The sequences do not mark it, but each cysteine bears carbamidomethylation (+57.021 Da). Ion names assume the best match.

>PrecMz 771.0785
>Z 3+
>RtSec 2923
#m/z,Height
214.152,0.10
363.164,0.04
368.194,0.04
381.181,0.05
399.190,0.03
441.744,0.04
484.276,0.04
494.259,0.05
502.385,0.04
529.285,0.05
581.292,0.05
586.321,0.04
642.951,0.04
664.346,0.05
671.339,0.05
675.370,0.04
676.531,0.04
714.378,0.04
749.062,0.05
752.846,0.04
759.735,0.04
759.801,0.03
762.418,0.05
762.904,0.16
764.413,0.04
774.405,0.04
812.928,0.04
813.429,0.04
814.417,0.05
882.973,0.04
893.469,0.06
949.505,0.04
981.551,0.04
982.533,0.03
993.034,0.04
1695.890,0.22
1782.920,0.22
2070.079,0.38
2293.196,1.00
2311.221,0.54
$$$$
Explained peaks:
399.190,b4-NH3
441.744,y8²⁺
664.346,y13²⁺
812.928,y16²⁺
813.429,y16²⁺ 13C
981.551,y9
1695.890,y17
1782.920,y18
2070.079,y21
2311.221,parent
Peptide call: QLSSLSATPVGASMVHDLVAATR
Posterior probability: 0.90
PTMs: none
Theoretical neutral mass: 2310.2002 Da
Precursor error: +5.8 ppm
Intensity explained: 40%
Organism: Caulobacter vibrioides

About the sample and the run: Derived from Caulobacter vibrioides NA1000. Cleaved with trypsin. Data acquired on timsTOF Pro.